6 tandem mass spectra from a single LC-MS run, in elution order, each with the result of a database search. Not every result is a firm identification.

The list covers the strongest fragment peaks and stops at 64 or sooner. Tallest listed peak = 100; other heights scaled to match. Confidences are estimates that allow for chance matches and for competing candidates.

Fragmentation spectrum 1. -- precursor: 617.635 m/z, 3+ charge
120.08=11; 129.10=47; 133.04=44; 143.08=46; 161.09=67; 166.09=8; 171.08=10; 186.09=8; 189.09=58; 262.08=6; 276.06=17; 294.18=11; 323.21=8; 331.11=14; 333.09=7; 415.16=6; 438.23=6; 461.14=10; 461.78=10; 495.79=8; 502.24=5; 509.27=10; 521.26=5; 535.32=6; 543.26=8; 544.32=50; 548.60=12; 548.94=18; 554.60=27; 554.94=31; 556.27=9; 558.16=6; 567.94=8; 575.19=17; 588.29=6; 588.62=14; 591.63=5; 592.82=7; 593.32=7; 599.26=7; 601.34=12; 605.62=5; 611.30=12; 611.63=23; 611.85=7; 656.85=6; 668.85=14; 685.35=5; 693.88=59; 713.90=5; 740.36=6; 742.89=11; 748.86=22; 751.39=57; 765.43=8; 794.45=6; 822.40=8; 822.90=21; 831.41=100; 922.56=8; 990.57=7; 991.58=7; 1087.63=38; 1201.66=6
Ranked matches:
1) STC[Carbamidomethyl]DGQNPPKKQAGSKF via the M+1 peak 99%
Formula: C77H124N24O27S | Bond coverage: 12 of 16 | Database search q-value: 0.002 | Taxon: Homo sapiens
Ion assignments:
120.08=11 [imm(F)]; 129.10=47 [unassigned]; 133.04=44 [imm(C(cam))]; 143.08=46 [unassigned]; 161.09=67 [a2]; 166.09=8 [y1]; 171.08=10 [b2-H2O]; 186.09=8 [int GQ]; 189.09=58 [b2]; 262.08=6 [int TC[Carbamidomethyl]]; 276.06=17 [int C[Carbamidomethyl]D]; 294.18=11 [y2]; 323.21=8 [int PPK]; 331.11=14 [b3-H2O]; 333.09=7 [int C[Carbamidomethyl]DG]; 415.16=6 [int DGQN]; 438.23=6 [y4]; 461.14=10 [int C[Carbamidomethyl]DGQ]; 461.78=10 [unassigned]; 495.79=8 [y9(2+)]; 502.24=5 [unassigned]; 509.27=10 [y5]; 521.26=5 [unassigned]; 535.32=6 [unassigned]; 543.26=8 [unassigned]; 544.32=50 [y10(2+)]; 548.60=12 [unassigned]; 548.94=18 [unassigned]; 554.60=27 [y15(3+)]; 554.94=31 [y15(3+)+i]; 556.27=9 [unassigned]; 558.16=6 [unassigned]; 567.94=8 [unassigned]; 575.19=17 [unassigned]; 588.29=6 [y16(3+)]; 588.62=14 [unassigned]; 591.63=5 [unassigned]; 592.82=7 [y11-NH3(2+)]; 593.32=7 [y11-NH3(2+)+i]; 599.26=7 [unassigned]; 601.34=12 [y11(2+)]; 605.62=5 [unassigned]; 611.30=12 [precursor-H2O(3+)]; 611.63=23 [precursor-NH3(3+)]; 611.85=7 [unassigned]; 656.85=6 [y12-NH3(2+)]; 668.85=14 [unassigned]; 685.35=5 [unassigned]; 693.88=59 [y13(2+)]; 713.90=5 [unassigned]; 740.36=6 [unassigned]; 742.89=11 [unassigned]; 748.86=22 [unassigned]; 751.39=57 [y14(2+)]; 765.43=8 [y7]; 794.45=6 [unassigned]; 822.40=8 [y15-H2O(2+)]; 822.90=21 [y15-NH3(2+)]; 831.41=100 [y15(2+)]; 922.56=8 [unassigned]; 990.57=7 [y9]; 991.58=7 [y9+i]; 1087.63=38 [y10]; 1201.66=6 [y11]

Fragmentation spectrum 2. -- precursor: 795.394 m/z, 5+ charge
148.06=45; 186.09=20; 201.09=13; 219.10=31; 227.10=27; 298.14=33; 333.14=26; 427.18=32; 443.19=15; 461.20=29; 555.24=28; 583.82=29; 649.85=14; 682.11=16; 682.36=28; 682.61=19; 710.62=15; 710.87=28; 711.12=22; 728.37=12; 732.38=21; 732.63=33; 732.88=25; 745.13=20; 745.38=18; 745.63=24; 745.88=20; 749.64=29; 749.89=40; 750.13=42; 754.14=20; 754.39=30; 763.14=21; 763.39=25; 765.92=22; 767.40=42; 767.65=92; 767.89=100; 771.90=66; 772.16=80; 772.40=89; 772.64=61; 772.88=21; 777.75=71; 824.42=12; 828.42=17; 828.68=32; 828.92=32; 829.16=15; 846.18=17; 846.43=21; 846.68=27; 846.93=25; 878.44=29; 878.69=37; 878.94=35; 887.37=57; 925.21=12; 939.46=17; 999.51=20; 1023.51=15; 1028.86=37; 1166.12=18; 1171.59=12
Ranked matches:
1) RRRRPENPKPQDGKETKAADPPAENSSAPEAEQGGAE via the M+2 peak 60%
Ion assignments:
148.06=45 [y1]; 186.09=20 [unassigned]; 201.09=13 [y2-H2O]; 219.10=31 [y2]; 227.10=27 [unassigned]; 298.14=33 [unassigned]; 333.14=26 [y4]; 427.18=32 [unassigned]; 443.19=15 [y5-H2O]; 461.20=29 [y5]; 555.24=28 [unassigned]; 583.82=29 [unassigned]; 649.85=14 [unassigned]; 682.11=16 [unassigned]; 682.36=28 [unassigned]; 682.61=19 [unassigned]; 710.62=15 [unassigned]; 710.87=28 [unassigned]; 711.12=22 [unassigned]; 728.37=12 [unassigned]; 732.38=21 [unassigned]; 732.63=33 [unassigned]; 732.88=25 [unassigned]; 745.13=20 [unassigned]; 745.38=18 [unassigned]; 745.63=24 [unassigned]; 745.88=20 [unassigned]; 749.64=29 [unassigned]; 749.89=40 [unassigned]; 750.13=42 [unassigned]; 754.14=20 [unassigned]; 754.39=30 [unassigned]; 763.14=21 [unassigned]; 763.39=25 [unassigned]; 765.92=22 [b12(2+)]; 767.40=42 [unassigned]; 767.65=92 [unassigned]; 767.89=100 [unassigned]; 771.90=66 [unassigned]; 772.16=80 [unassigned]; 772.40=89 [unassigned]; 772.64=61 [unassigned]; 772.88=21 [unassigned]; 777.75=71 [b20(3+)]; 824.42=12 [unassigned]; 828.42=17 [unassigned]; 828.68=32 [unassigned]; 828.92=32 [unassigned]; 829.16=15 [unassigned]; 846.18=17 [unassigned]; 846.43=21 [unassigned]; 846.68=27 [unassigned]; 846.93=25 [unassigned]; 878.44=29 [unassigned]; 878.69=37 [unassigned]; 878.94=35 [unassigned]; 887.37=57 [y9]; 925.21=12 [unassigned]; 939.46=17 [unassigned]; 999.51=20 [unassigned]; 1023.51=15 [unassigned]; 1028.86=37 [b28(3+)]; 1166.12=18 [b20(2+)]; 1171.59=12 [unassigned]

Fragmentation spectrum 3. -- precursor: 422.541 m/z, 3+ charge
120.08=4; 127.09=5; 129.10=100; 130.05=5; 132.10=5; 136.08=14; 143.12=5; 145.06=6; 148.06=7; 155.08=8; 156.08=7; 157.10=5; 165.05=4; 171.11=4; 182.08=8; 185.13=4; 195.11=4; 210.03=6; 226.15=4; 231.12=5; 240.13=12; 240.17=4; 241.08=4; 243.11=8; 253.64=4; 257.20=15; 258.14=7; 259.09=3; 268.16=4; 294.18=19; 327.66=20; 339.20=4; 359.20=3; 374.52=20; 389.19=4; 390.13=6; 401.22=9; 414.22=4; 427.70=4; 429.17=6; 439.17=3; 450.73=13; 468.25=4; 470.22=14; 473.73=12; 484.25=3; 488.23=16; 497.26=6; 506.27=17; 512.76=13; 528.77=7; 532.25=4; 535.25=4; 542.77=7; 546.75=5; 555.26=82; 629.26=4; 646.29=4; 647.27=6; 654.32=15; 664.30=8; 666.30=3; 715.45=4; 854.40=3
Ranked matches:
1) KEETIEKMQE via the M+1 peak 99%
Formula: C52H89N13O21S | Bond coverage: 5 of 9 | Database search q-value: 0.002 | Taxon: Homo sapiens
Ion assignments:
120.08=4 [unassigned]; 127.09=5 [unassigned]; 129.10=100 [unassigned]; 130.05=5 [y1-H2O]; 132.10=5 [unassigned]; 136.08=14 [unassigned]; 143.12=5 [unassigned]; 145.06=6 [unassigned]; 148.06=7 [y1]; 155.08=8 [unassigned]; 156.08=7 [unassigned]; 157.10=5 [unassigned]; 165.05=4 [unassigned]; 171.11=4 [unassigned]; 182.08=8 [unassigned]; 185.13=4 [unassigned]; 195.11=4 [unassigned]; 210.03=6 [unassigned]; 226.15=4 [unassigned]; 231.12=5 [unassigned]; 240.13=12 [b2-H2O]; 240.17=4 [unassigned]; 241.08=4 [unassigned]; 243.11=8 [unassigned]; 253.64=4 [unassigned]; 257.20=15 [unassigned]; 258.14=7 [b2]; 259.09=3 [y2-NH3]; 268.16=4 [unassigned]; 294.18=19 [unassigned]; 327.66=20 [unassigned]; 339.20=4 [unassigned]; 359.20=3 [a3]; 374.52=20 [unassigned]; 389.19=4 [unassigned]; 390.13=6 [y3-NH3]; 401.22=9 [unassigned]; 414.22=4 [unassigned]; 427.70=4 [unassigned]; 429.17=6 [unassigned]; 439.17=3 [unassigned]; 450.73=13 [unassigned]; 468.25=4 [unassigned]; 470.22=14 [b4-H2O]; 473.73=12 [unassigned]; 484.25=3 [unassigned]; 488.23=16 [b4]; 497.26=6 [unassigned]; 506.27=17 [unassigned]; 512.76=13 [unassigned]; 528.77=7 [unassigned]; 532.25=4 [unassigned]; 535.25=4 [y4]; 542.77=7 [unassigned]; 546.75=5 [unassigned]; 555.26=82 [unassigned]; 629.26=4 [unassigned]; 646.29=4 [y5-H2O]; 647.27=6 [y5-NH3]; 654.32=15 [unassigned]; 664.30=8 [y5]; 666.30=3 [unassigned]; 715.45=4 [unassigned]; 854.40=3 [unassigned]

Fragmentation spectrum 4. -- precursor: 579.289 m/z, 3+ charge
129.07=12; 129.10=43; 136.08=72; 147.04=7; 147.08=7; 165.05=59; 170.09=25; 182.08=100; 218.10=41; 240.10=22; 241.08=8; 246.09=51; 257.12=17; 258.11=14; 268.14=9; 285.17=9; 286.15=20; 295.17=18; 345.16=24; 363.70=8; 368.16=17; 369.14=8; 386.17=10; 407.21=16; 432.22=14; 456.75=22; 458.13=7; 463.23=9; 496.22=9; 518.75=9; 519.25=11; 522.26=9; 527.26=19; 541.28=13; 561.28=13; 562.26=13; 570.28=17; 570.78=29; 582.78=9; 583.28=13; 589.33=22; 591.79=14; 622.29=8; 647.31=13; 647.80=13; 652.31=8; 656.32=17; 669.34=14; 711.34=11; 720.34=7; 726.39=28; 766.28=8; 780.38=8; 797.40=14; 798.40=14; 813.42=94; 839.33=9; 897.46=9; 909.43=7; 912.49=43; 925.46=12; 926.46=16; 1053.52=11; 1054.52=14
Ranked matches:
1) QRQQQQQQQEQLY via the M+3 peak 98%
Formula: C71H113N25O26 | Bond coverage: 8 of 12 | Taxon: Homo sapiens
Ion assignments:
129.07=12 [unassigned]; 129.10=43 [unassigned]; 136.08=72 [imm(Y)]; 147.04=7 [unassigned]; 147.08=7 [unassigned]; 165.05=59 [unassigned]; 170.09=25 [unassigned]; 182.08=100 [y1]; 218.10=41 [unassigned]; 240.10=22 [unassigned]; 241.08=8 [unassigned]; 246.09=51 [unassigned]; 257.12=17 [unassigned]; 258.11=14 [unassigned]; 268.14=9 [b2-NH3]; 285.17=9 [b2]; 286.15=20 [unassigned]; 295.17=18 [y2]; 345.16=24 [unassigned]; 363.70=8 [unassigned]; 368.16=17 [int QQE-H2O]; 369.14=8 [unassigned]; 386.17=10 [int QQE]; 407.21=16 [unassigned]; 432.22=14 [unassigned]; 456.75=22 [unassigned]; 458.13=7 [unassigned]; 463.23=9 [b7(2+)]; 496.22=9 [unassigned]; 518.75=9 [b8-NH3(2+)]; 519.25=11 [b8-NH3(2+)+i]; 522.26=9 [unassigned]; 527.26=19 [b8(2+)]; 541.28=13 [b4]; 561.28=13 [unassigned]; 562.26=13 [unassigned]; 570.28=17 [unassigned]; 570.78=29 [unassigned]; 582.78=9 [b9-NH3(2+)]; 583.28=13 [b9-NH3(2+)+i]; 589.33=22 [unassigned]; 591.79=14 [unassigned]; 622.29=8 [unassigned]; 647.31=13 [unassigned]; 647.80=13 [unassigned]; 652.31=8 [b5-NH3]; 656.32=17 [unassigned]; 669.34=14 [b5]; 711.34=11 [unassigned]; 720.34=7 [unassigned]; 726.39=28 [unassigned]; 766.28=8 [unassigned]; 780.38=8 [b6-NH3]; 797.40=14 [b6]; 798.40=14 [b6+i]; 813.42=94 [unassigned]; 839.33=9 [unassigned]; 897.46=9 [a7]; 909.43=7 [unassigned]; 912.49=43 [unassigned]; 925.46=12 [b7]; 926.46=16 [b7+i]; 1053.52=11 [b8]; 1054.52=14 [b8+i]

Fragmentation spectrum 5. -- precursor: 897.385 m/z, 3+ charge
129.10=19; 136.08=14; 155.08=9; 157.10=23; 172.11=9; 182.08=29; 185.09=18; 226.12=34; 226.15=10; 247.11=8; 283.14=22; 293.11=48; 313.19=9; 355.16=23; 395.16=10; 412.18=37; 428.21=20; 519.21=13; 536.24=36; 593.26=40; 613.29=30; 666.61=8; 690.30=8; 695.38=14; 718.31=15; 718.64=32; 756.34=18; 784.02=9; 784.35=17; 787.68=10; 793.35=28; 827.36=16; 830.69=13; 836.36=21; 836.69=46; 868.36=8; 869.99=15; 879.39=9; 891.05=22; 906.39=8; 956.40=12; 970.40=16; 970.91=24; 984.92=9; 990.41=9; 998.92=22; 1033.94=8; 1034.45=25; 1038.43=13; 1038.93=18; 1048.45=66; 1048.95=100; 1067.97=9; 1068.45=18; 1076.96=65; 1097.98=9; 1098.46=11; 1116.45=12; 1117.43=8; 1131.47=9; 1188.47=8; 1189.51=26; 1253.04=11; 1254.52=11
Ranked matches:
1) SPKDGQPC[Carbamidomethyl]MDHDRQTGEGVGPQEY via the M+2 peak 90%
Formula: C109H166N34O42S2 | Bond coverage: 11 of 23 | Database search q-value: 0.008 | Taxon: Homo sapiens
Ion assignments:
129.10=19 [unassigned]; 136.08=14 [imm(Y)]; 155.08=9 [int GP]; 157.10=23 [b3(2+)]; 172.11=9 [unassigned]; 182.08=29 [y1]; 185.09=18 [b2]; 226.12=34 [int QP]; 226.15=10 [int PK]; 247.11=8 [unassigned]; 283.14=22 [int GQP]; 293.11=48 [y2-H2O]; 313.19=9 [b3]; 355.16=23 [int PQE]; 395.16=10 [unassigned]; 412.18=37 [int GPQE]; 428.21=20 [b4]; 519.21=13 [y4-NH3]; 536.24=36 [y4]; 593.26=40 [y5]; 613.29=30 [b6]; 666.61=8 [unassigned]; 690.30=8 [unassigned]; 695.38=14 [unassigned]; 718.31=15 [unassigned]; 718.64=32 [unassigned]; 756.34=18 [unassigned]; 784.02=9 [unassigned]; 784.35=17 [unassigned]; 787.68=10 [unassigned]; 793.35=28 [unassigned]; 827.36=16 [unassigned]; 830.69=13 [unassigned]; 836.36=21 [unassigned]; 836.69=46 [unassigned]; 868.36=8 [b15-H2O(2+)]; 869.99=15 [unassigned]; 879.39=9 [unassigned]; 891.05=22 [precursor-NH3(3+)]; 906.39=8 [unassigned]; 956.40=12 [unassigned]; 970.40=16 [b17(2+)]; 970.91=24 [b17(2+)+i]; 984.92=9 [unassigned]; 990.41=9 [unassigned]; 998.92=22 [b18(2+)]; 1033.94=8 [unassigned]; 1034.45=25 [unassigned]; 1038.43=13 [y18(2+)]; 1038.93=18 [y18(2+)+i]; 1048.45=66 [b19(2+)]; 1048.95=100 [b19(2+)+i]; 1067.97=9 [unassigned]; 1068.45=18 [b20-NH3(2+)]; 1076.96=65 [b20(2+)]; 1097.98=9 [unassigned]; 1098.46=11 [unassigned]; 1116.45=12 [b10]; 1117.43=8 [unassigned]; 1131.47=9 [unassigned]; 1188.47=8 [y21(2+)]; 1189.51=26 [b22(2+)]; 1253.04=11 [unassigned]; 1254.52=11 [unassigned]

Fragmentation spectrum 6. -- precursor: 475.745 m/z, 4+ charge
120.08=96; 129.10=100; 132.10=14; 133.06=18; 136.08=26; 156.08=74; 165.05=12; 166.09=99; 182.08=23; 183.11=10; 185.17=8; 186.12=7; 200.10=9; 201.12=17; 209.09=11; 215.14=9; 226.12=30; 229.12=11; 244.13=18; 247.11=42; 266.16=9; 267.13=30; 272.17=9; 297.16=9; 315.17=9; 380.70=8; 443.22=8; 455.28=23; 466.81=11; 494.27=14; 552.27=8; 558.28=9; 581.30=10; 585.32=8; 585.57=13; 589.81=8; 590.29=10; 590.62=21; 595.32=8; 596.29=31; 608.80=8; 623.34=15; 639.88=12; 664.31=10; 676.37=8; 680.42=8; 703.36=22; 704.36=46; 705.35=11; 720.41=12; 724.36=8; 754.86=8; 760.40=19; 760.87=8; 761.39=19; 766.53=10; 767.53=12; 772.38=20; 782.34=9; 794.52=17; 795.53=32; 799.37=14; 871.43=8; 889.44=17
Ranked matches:
1) LDKAQQNNVEHKVETF 99%
Formula: C82H130N24O28 | Bond coverage: 10 of 15 | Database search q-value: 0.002 | Taxon: Homo sapiens | Specificity: one end was not made by the enzyme
Ion assignments:
120.08=96 [imm(F)]; 129.10=100 [unassigned]; 132.10=14 [unassigned]; 133.06=18 [unassigned]; 136.08=26 [unassigned]; 156.08=74 [unassigned]; 165.05=12 [unassigned]; 166.09=99 [y1]; 182.08=23 [unassigned]; 183.11=10 [unassigned]; 185.17=8 [unassigned]; 186.12=7 [unassigned]; 200.10=9 [unassigned]; 201.12=17 [a2]; 209.09=11 [unassigned]; 215.14=9 [unassigned]; 226.12=30 [unassigned]; 229.12=11 [b2]; 244.13=18 [unassigned]; 247.11=42 [unassigned]; 266.16=9 [unassigned]; 267.13=30 [y2]; 272.17=9 [unassigned]; 297.16=9 [y7(3+)]; 315.17=9 [int DKA]; 380.70=8 [y6(2+)]; 443.22=8 [int DKAQ]; 455.28=23 [unassigned]; 466.81=11 [unassigned]; 494.27=14 [int VEHK]; 552.27=8 [unassigned]; 558.28=9 [unassigned]; 581.30=10 [unassigned]; 585.32=8 [unassigned]; 585.57=13 [unassigned]; 589.81=8 [unassigned]; 590.29=10 [unassigned]; 590.62=21 [unassigned]; 595.32=8 [unassigned]; 596.29=31 [y15(3+)]; 608.80=8 [y10(2+)]; 623.34=15 [y5]; 639.88=12 [unassigned]; 664.31=10 [y11-NH3(2+)]; 676.37=8 [unassigned]; 680.42=8 [unassigned]; 703.36=22 [b12(2+)]; 704.36=46 [unassigned]; 705.35=11 [unassigned]; 720.41=12 [unassigned]; 724.36=8 [unassigned]; 754.86=8 [unassigned]; 760.40=19 [y6]; 760.87=8 [unassigned]; 761.39=19 [unassigned]; 766.53=10 [unassigned]; 767.53=12 [unassigned]; 772.38=20 [y13(2+)]; 782.34=9 [unassigned]; 794.52=17 [unassigned]; 795.53=32 [unassigned]; 799.37=14 [unassigned]; 871.43=8 [y7-H2O]; 889.44=17 [y7]

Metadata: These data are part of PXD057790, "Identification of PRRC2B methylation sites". The material is from Homo sapiens. Recorded for this sample: strain: HEK 293T; extract: chymotrypsin digest. The digest was prepared with chymotrypsin. Acquisition details: instrument Q Exactive, fragmentation HCD.